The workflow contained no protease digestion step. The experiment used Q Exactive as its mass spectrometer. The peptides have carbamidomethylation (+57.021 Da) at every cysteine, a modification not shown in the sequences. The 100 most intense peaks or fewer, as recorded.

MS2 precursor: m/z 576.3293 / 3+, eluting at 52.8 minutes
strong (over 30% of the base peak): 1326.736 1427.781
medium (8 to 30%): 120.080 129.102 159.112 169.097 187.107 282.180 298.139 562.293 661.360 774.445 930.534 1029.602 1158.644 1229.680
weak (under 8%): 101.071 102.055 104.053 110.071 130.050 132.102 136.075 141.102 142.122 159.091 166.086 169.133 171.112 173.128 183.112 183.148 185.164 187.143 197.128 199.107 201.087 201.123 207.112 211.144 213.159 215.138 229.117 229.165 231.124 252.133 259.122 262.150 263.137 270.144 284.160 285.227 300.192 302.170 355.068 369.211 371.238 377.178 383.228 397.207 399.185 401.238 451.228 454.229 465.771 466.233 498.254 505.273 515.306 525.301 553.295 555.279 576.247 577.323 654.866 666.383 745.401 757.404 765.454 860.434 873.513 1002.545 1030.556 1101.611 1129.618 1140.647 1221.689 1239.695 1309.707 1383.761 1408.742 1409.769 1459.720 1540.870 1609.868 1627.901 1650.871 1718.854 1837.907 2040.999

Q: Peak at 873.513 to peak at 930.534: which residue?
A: The step is 57.021; glycine (G) has residue mass 57.021 and matches it.

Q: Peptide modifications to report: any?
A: No modification to report.

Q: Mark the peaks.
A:
262.150	y2 +RS
377.178	y3 +D
505.273	y4 +K
562.293	y5 +G
661.360	y6 +V
774.445	y7 +L
873.513	y8 +V
930.534	y9 +G
465.771	y9++
1029.602	y10 +V
515.306	y10++
1158.644	y11 +E
1229.680	y12 +A
1326.736	y13 +P
1427.781	y14 +T
1540.870	y15 +I
1627.901	y16 +S
187.107	b2 +VS
300.192	b3 +I
401.238	b4 +T
1309.707	y13-NH3
654.866	y13-H2O++
1409.769	y14-H2O
169.097	b2-H2O
282.180	b3-H2O
383.228	b4-H2O
159.112	a2
171.112	internal TP-CO
173.128	internal SI-CO
183.112	internal SI-H2O
185.164	internal VL-CO
187.143	internal IT-CO
197.128	internal IT-H2O
199.107	internal TP
201.087	internal AE
201.123	internal SI
213.159	internal VL
215.138	internal IT
229.117	internal EV
252.133	internal TPA-H2O
270.144	internal TPA
284.160	internal SIT-H2O
298.139	internal PAE
302.170	internal SIT
397.207	internal PAEV
399.185	internal TPAE
454.229	internal PAEVG
553.295	internal PAEVGV
102.055	immonium E

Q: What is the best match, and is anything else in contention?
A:
  VSITPAEVGVLVGKDRS, probability 99%

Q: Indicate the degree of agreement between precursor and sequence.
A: Computed m/z 576.3281, giving +2.1 ppm error.

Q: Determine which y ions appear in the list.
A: y2, y3, y4, y5, y6, y7, y8, y9, y10, y11, y12, y13, y14, y15 and y16.

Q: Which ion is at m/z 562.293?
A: Assignment for m/z 562.293: y5, i.e. the last 5 residues (GKDRS), charge 1+.

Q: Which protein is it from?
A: Profilin-1 (Pfn1, P62962), residues 41 to 57.